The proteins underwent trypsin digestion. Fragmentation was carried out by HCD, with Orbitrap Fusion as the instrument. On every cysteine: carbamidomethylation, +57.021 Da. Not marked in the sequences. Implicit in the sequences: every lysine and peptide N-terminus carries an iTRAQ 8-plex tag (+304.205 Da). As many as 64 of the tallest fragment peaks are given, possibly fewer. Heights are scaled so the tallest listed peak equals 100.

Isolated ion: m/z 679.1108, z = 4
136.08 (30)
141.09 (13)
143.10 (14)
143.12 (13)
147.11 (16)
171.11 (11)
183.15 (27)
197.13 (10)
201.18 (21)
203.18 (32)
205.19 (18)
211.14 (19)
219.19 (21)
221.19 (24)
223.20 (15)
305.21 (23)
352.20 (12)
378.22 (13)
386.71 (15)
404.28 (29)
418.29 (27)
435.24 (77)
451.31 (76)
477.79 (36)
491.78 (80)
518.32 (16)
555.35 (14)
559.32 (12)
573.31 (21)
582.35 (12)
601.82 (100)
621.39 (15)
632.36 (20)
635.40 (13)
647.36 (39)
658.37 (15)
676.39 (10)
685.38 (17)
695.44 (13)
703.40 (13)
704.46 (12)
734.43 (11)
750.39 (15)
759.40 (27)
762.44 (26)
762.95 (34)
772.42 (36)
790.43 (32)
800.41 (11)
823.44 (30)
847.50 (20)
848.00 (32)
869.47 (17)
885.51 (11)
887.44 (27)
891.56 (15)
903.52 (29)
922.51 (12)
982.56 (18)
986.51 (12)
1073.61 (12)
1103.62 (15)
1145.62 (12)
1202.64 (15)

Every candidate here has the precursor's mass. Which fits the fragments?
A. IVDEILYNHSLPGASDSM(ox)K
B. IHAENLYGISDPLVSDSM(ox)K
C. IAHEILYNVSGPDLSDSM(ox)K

IHAENLYGISDPLVSDSM(ox)K, option B.

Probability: 0.99
Peak identities: 136.08 (Imm-Y), 143.12 (int. GI-CO), 171.11 (int. GI), 183.15 (int. PL-CO), 211.14 (int. PL), 378.22 (b4++), 418.29 (b1), 435.24 (b5++), 451.31 (y1), 491.78 (b6++), 555.35 (b2), 573.31 (b7++), 601.82 (b8++), 621.39 (y3-CH4SO), 658.37 (b9++), 685.38 (y3), 750.39 (b11-H2O++), 759.40 (b11++), 800.41 (y4), 823.44 (y5-CH4SO), 869.47 (b5), 887.44 (y5), 922.51 (y6-CH4SO), 982.56 (b6), 986.51 (y6), 1145.62 (b7), 1202.64 (b8)